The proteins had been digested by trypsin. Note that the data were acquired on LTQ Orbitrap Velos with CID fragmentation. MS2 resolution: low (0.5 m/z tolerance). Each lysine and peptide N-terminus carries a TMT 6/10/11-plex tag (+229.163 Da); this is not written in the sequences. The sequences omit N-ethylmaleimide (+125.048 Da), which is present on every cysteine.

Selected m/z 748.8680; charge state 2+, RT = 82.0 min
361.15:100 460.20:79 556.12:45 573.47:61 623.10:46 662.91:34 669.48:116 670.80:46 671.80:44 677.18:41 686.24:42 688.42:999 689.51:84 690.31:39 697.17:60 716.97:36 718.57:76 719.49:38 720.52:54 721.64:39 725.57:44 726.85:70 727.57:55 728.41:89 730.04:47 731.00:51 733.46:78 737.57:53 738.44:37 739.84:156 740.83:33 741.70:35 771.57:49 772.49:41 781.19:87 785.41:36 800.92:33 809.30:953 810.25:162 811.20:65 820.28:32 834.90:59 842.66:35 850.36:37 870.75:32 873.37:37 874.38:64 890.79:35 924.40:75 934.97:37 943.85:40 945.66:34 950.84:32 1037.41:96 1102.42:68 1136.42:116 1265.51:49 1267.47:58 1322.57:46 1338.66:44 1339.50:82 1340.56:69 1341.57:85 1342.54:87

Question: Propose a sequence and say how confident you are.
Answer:
#1 MVLDWCYGR, 99%

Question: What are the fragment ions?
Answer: {"b1": 361.15, "b2": 460.20, "b3": 573.47, "b4": 688.42, "b4 13C": 689.51, "precursor-H2O++": 739.84, "y5": 809.30, "y5 13C": 810.25, "b5": 874.38, "y6": 924.40, "y7": 1037.41, "b6": 1102.42, "y8": 1136.42, "b7": 1265.51, "b8": 1322.57}

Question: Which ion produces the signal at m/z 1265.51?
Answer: Ion b7 is the peak at m/z 1265.51: the first 7 residues (MVLDWCY), charge 1+.

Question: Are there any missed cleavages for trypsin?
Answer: Count: 0.